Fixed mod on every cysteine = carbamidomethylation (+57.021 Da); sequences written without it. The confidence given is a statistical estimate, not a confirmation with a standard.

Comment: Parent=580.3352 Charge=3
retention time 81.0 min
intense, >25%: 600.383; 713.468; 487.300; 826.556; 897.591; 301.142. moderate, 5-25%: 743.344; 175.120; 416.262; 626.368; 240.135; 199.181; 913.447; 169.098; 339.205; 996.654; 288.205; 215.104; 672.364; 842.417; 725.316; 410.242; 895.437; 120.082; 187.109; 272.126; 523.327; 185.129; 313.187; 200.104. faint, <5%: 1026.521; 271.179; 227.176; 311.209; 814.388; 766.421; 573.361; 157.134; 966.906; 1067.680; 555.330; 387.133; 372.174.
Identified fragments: y1 = 175.120 | y2 = 288.205 | y3 = 416.262 | y4 = 487.300 | y5 = 600.383 | y6 = 713.468 | y7 = 826.556 | y8 = 897.591 | y9 = 996.654 | y10 = 1067.680 | b2 = 215.104 | b3 = 272.126 | b8 = 743.344 | b9 = 842.417 | b10 = 913.447 | b11 = 1026.521 | y2-NH3 = 271.179 | b8-H2O = 725.316 | b10-H2O = 895.437 | a2 = 187.109 | internal-AL-CO = 157.134 | internal-PA = 169.098 | internal-AL = 185.129 | internal-LL-CO = 199.181 | internal-AQ = 200.104 | internal-LL = 227.176 | internal-PAA = 240.135 | internal-IAQ = 313.187 | internal-PAAV = 339.205 | internal-PAAVA = 410.242 | internal-PAAVAL = 523.327
Proposed sequence: VDGMTPAAVALLIAQIR (0.99)
Calculated mass: 1737.9811 Da
Precursor mass error: +1.5 ppm
Intensity explained: 86%
Bonds covered: 12 of 16
Protein match: tRNA uridine 5-carboxymethylaminomethyl modification enzyme MnmG (mnmG, Q57AJ7)
Position in protein: 601-617
Order not fixed by the main ion series: V1-D2, M4-A7

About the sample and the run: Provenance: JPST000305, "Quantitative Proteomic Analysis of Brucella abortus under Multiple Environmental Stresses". The material is from Brucella abortus. Sample details: strain: 104-M; material: cells. Digestion enzyme: trypsin. Run on Q Exactive.